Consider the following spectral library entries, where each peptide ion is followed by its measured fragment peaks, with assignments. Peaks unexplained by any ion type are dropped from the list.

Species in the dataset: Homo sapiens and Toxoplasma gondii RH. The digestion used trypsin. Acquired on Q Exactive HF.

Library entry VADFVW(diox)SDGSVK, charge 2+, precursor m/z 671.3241
120.081 13 imm F
129.103 13 y_1-H2O
147.113 11 y_1
171.113 12 b_2
286.141 21 b_3
390.239 16 y_4
505.261 13 y_5
592.294 33 y_6
750.354 26 b_6
793.337 28 y_7-NH3
810.363 100 y_7
892.396 14 y_8-NH3
909.431 89 y_8
1056.507 62 y_9
1171.522 81 y_10
1242.558 41 y_11
ID confidence: good